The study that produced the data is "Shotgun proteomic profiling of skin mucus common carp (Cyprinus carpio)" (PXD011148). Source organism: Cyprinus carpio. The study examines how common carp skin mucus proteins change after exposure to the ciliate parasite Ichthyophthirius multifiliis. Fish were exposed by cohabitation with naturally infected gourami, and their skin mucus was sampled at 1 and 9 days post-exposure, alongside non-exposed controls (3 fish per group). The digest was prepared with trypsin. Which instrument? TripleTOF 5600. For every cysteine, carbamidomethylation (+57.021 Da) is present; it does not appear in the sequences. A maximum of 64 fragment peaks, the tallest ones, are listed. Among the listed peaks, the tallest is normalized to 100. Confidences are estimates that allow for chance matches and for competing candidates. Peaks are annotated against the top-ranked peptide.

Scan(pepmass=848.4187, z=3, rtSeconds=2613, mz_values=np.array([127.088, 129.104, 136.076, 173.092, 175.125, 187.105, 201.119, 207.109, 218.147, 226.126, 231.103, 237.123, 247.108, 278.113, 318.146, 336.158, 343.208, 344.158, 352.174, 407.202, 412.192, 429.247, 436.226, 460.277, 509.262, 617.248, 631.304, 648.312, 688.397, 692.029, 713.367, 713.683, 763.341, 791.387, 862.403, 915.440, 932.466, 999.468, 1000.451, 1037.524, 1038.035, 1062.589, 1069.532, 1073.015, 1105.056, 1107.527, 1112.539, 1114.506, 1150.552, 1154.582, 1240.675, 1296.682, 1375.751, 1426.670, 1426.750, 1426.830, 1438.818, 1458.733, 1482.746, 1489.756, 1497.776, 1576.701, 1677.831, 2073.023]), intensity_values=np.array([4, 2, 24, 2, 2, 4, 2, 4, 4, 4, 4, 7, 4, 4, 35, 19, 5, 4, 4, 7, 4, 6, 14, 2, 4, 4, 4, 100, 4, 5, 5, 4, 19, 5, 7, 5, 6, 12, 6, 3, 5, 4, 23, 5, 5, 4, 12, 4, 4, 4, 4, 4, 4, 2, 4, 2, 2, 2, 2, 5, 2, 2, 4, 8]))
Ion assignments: {"136.076": "Imm-Y", "173.092": "b2", "318.146": "b3-18", "336.158": "b3", "436.226": "y3", "648.312": "y5", "763.341": "y6", "862.403": "y7", "932.466": "b9-18", "999.468": "y8", "1069.532": "b10-18", "1112.539": "y9"}
Proposed peptide: ATYAPLSVM(ox)HSEKLHVDPDNFR
Chance of being right: 0.90
Mods: oxidation on M9
Monoisotopic mass: 2542.2275 Da
Precursor error: +2.7 ppm
Bonds covered: 8 of 21
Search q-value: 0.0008
Neutral mass: 2542.234 Da